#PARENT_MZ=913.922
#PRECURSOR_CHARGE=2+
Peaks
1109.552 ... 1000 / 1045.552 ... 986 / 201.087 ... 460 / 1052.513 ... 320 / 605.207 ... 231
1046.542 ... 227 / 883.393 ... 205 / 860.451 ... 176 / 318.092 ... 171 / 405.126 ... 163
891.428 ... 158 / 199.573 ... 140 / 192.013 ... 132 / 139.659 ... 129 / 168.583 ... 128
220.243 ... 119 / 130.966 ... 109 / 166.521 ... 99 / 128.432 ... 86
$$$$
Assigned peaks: y10 at 1052.513, y11 +G at 1109.552, b2 +AE at 201.087, b6 at 605.207, y11-64 at 1045.552, SDD internal at 318.092, SSDD internal at 405.126
Sequences that fit:
1. AESSDDIGGATSISELM[Oxidation]K	toss-up, 60%

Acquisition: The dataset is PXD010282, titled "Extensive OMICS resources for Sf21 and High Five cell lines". Species in the dataset: Spodoptera frugiperda and Trichoplusia ni. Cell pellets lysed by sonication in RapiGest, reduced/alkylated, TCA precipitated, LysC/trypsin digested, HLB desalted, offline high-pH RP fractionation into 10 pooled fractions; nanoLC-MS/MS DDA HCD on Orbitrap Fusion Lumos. Proteolysis was carried out with trypsin. Fragment m/z values are singly charged equivalents where a charge could be assigned, and as recorded otherwise.